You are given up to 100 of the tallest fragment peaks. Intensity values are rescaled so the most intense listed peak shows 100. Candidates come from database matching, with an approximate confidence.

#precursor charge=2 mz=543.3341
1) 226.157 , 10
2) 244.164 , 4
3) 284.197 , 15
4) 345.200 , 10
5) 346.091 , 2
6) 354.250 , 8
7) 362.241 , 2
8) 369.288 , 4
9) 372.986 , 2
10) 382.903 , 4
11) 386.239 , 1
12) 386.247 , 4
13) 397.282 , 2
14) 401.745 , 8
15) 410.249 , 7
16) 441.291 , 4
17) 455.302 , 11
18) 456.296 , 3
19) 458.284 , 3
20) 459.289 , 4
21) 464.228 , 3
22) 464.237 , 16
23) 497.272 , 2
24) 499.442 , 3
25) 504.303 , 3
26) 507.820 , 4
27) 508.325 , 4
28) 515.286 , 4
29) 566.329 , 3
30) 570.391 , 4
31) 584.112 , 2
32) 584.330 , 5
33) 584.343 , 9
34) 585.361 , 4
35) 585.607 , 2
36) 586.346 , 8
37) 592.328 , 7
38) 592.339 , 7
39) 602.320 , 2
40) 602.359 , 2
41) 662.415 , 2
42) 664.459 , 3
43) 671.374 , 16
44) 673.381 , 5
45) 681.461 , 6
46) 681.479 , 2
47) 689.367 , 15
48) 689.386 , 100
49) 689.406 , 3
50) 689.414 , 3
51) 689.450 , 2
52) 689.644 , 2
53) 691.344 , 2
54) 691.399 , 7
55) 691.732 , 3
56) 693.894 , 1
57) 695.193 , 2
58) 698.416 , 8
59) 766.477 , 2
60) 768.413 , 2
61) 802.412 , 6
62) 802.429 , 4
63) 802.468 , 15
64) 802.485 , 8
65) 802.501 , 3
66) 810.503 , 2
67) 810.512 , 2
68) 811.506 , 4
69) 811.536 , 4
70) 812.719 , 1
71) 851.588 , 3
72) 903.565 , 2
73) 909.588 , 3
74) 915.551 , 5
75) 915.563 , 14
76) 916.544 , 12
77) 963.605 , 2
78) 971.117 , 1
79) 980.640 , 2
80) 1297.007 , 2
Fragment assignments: 464.237 [y4], 592.328 [y5], 689.386 [y6], 345.200 [y6++], 802.468 [y7], 401.745 [y7++], 915.551 [y8], 458.284 [y8++], 507.820 [y9++], 284.197 [b3], 397.282 [b4], 851.588 [b8], 671.374 [y6-H2O], 963.605 [b9-NH3], 369.288 [a4], 226.157 [int PK], 354.250 [int PKK], 455.302 [int PKKT], 584.343 [int PKKTE], 508.325 [y9++ M+1]
Rank 1: AVLLPKKTES - confident, 99%
PTMs: none
Elemental formula: C49H88N12O15
Calculated mass: 1084.6492 Da
Precursor error: +4.1 ppm
Explained intensity: 52%
Backbone bonds with an ion: 7 of 9
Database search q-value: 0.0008
Measured neutral mass: 1084.654 Da
Stretches of unproven order: K7-T8, E9-S10

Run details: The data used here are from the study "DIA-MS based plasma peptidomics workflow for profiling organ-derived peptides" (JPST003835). organism=Mus musculus. Experimental condition: material: liver; extract: endogenous peptide extract. These are peptides measured without any protease digest. These spectra were measured on timsTOF HT.